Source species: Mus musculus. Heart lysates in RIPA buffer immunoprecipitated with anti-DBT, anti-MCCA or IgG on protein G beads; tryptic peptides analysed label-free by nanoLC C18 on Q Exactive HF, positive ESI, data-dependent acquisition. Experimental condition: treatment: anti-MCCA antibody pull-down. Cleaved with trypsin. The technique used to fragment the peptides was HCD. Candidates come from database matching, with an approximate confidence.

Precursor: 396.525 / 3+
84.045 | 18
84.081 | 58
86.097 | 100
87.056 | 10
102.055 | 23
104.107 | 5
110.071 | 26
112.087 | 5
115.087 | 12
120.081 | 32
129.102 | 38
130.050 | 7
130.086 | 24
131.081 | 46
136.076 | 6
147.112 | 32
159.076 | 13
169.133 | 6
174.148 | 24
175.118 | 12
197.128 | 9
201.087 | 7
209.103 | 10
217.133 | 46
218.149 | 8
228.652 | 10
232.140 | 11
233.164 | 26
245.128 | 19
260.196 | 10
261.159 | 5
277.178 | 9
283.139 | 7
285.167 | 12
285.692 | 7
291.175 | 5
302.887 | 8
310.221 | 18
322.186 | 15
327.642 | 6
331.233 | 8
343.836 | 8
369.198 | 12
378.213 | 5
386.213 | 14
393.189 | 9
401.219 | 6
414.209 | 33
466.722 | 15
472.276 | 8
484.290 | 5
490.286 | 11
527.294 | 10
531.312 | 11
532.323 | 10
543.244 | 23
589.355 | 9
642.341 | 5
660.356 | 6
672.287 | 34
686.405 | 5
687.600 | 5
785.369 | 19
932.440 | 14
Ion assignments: 175.118 -> y1+ +R | 232.140 -> y2+ +G | 369.198 -> y3+ +H | 543.244 -> y4+ +C[+71.0371] | 672.287 -> y5+ +E | 785.369 -> y6+ +I | 393.189 -> y6++ | 932.440 -> y7+ +F | 466.722 -> y7++ | 343.836 -> y8+++ +P | 159.076 -> b2+ +SA | 327.642 -> y5-H2O++ | 131.081 -> a2+ | 84.045 -> imm(E-H2O) | 86.097 -> imm(L/I) | 102.055 -> imm(E) | 110.071 -> imm(H) | 112.087 -> imm(R-NH3) | 120.081 -> imm(F)
ID: SAPFIEC[+71.0371]HGR
Match confidence: probable
Lower-ranked matches: nothing close
Mods: propionamide on C7
Share of listed intensity explained: 42%
Backbone bonds with an ion: 8 of 9
Observed mass: 1186.553 Da
Order not fixed by the main ion series: S1-A2